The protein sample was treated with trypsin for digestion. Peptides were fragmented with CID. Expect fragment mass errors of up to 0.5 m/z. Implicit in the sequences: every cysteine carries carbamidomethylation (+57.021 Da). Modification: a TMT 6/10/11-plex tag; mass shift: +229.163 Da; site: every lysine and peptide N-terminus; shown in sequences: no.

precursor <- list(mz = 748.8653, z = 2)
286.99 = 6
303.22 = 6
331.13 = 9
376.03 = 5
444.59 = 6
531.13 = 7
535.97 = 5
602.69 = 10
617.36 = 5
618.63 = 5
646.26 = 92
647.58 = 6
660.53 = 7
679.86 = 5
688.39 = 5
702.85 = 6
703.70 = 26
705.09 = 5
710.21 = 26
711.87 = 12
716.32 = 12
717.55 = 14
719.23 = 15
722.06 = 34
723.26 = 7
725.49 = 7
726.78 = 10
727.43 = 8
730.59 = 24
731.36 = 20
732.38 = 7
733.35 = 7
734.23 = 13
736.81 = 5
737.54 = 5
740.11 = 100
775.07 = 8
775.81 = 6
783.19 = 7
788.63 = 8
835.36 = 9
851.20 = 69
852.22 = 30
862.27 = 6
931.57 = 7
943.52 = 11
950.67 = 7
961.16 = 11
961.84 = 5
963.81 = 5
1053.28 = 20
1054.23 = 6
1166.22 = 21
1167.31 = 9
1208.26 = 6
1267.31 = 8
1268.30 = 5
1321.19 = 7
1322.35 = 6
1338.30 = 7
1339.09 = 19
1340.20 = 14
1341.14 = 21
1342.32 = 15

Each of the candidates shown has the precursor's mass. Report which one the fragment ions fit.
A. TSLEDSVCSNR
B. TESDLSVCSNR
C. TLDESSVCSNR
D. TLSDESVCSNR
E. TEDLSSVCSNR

The answer is TLSDESVCSNR, option D. Count the b and y ions that match: 12 for A, 12 for B, 13 for C, 15 for D and 11 for E.

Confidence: very high, 99%
Assignments: 376.03 -> y3 +SNR; 535.97 -> y4 +C; 722.06 -> y6 +SV; 851.20 -> y7 +E; 1053.28 -> y9 +SD; 1166.22 -> y10 +L; 331.13 -> b1 +T; 531.13 -> b3 +LS; 646.26 -> b4 +D; 775.07 -> b5 +E; 862.27 -> b6 +S; 961.16 -> b7 +V; 1208.26 -> b9 +CS; 705.09 -> y6-NH3; 303.22 -> a1; 740.11 -> prec-H2O^2; 723.26 -> y6 iso1; 852.22 -> y7 iso1; 1054.23 -> y9 iso1; 1167.31 -> y10 iso1